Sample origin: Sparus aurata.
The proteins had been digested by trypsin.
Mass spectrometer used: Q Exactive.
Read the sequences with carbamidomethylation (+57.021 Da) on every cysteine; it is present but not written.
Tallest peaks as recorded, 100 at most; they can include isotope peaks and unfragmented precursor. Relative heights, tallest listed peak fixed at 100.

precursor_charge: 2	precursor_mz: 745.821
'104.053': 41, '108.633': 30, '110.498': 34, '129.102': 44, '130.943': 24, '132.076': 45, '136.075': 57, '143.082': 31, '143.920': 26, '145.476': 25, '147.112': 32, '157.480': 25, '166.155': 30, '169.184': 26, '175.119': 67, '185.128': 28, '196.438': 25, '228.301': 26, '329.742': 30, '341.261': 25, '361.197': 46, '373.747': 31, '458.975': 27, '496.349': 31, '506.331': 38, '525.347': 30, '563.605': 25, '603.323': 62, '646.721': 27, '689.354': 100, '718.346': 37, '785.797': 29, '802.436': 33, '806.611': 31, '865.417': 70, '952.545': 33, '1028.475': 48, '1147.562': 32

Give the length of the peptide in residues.
11 amino acid residues.

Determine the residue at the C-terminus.
R, that is, arginine.

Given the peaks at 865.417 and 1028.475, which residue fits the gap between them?
Gap 163.058: tyrosine (Y), residue mass 163.063.

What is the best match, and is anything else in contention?
STNCYFDIEWR
Est. probability: 0.99

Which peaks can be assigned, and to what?
136.075 [imm(Y)], 175.119 [y1], 361.197 [y2], 603.323 [y4], 718.346 [y5], 865.417 [y6], 1028.475 [y7]